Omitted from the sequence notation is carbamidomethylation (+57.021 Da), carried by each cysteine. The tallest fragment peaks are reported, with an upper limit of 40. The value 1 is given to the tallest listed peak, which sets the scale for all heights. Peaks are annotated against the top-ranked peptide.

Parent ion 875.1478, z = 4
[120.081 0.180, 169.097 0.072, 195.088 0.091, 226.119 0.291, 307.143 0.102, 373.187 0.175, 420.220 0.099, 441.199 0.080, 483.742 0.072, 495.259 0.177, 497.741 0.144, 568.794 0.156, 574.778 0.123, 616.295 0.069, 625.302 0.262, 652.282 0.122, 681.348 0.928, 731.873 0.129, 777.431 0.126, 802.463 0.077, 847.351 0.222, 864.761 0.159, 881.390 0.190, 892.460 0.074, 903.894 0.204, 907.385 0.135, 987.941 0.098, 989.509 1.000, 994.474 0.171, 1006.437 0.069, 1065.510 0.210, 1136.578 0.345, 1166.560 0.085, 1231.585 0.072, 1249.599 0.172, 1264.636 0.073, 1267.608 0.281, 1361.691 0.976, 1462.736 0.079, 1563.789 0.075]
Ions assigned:
- y2, 307.143
- y7, 907.385
- b15 2+, 847.351
- b16 2+, 903.894
- b18 2+, 987.941
- imm(F), 120.081
Match: AHCLSEVEHDTMPADLPAIAADFVEDQEVCK 0.60

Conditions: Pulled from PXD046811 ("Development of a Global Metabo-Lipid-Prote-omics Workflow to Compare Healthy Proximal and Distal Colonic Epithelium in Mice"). This sample is of Mus musculus origin. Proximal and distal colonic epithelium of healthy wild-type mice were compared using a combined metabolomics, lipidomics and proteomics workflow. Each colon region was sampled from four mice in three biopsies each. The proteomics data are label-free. Sample conditions: genotype: wild type; health: healthy. Enzyme used for proteolysis: trypsin. Note that the data were acquired on Q Exactive HF-X with HCD fragmentation.